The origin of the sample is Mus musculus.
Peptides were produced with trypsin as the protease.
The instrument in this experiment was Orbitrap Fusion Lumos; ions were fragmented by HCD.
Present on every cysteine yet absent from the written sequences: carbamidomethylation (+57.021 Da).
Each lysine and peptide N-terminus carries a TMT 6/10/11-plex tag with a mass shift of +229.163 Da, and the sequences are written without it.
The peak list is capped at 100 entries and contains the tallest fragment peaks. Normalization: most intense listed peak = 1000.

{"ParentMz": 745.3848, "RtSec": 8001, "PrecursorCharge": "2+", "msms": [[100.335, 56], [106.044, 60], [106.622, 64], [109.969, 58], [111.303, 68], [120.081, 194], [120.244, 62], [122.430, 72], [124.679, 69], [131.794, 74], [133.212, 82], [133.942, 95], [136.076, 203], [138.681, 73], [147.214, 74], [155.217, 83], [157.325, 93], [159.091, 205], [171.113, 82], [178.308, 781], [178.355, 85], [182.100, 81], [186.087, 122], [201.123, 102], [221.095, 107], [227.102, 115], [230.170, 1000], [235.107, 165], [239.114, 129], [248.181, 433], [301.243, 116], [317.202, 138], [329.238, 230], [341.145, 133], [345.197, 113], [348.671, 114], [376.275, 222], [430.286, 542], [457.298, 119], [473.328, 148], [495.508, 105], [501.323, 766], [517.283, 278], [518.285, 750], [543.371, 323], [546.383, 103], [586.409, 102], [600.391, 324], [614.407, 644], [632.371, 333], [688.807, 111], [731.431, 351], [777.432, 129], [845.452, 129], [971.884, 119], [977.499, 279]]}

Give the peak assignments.
b1 +S = 317.202; b2 +I = 430.286; b3 +I = 543.371; b4 +G = 600.391; b5 +M = 731.431; b7 +MD = 977.499; imm(F) = 120.081; cleaved tag = 230.170

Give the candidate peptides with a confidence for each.
1) SIIGMMDFSLF	secure, 99%

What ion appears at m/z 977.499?
The ion observed at m/z 977.499 is b7. It represents the first 7 residues (SIIGMMD), charge 1+.

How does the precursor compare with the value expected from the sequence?
We calculate m/z 745.3853, so the error is -0.6 ppm.

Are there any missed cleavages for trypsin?
No site was missed.